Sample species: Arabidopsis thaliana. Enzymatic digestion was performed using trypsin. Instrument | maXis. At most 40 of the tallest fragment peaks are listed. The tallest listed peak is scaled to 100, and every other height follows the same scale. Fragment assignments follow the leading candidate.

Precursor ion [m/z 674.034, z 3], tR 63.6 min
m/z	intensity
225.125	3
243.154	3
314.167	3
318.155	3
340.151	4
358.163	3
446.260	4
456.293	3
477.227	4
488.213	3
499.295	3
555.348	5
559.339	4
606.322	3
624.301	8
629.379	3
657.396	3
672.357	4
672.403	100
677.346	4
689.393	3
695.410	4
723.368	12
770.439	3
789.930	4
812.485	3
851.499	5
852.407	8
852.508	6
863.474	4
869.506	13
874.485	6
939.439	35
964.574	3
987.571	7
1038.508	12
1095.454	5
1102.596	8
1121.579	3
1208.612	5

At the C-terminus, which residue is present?
K = lysine.

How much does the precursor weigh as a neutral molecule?
M = (m/z − 1.00728) × 3 = 2019.080 Da.

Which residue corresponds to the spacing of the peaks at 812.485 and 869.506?
The separation is 57.021, consistent with glycine (G) at residue mass 57.021.

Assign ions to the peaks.
477.23 = y_4, 624.30 = y_5, 723.37 = y_6, 852.41 = y_7, 939.44 = y_8, 1038.51 = y_9, 1208.61 = y_11, 555.35 = b_5, 812.49 = b_8, 869.51 = b_9, 695.41 = b_7-H2O, 851.50 = b_9-H2O, 964.57 = b_10-H2O

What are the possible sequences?
VLQTITGVGLVSEVFNESK
Chance of being right: 0.99
Also possible: -

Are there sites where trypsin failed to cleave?
No missed cleavages.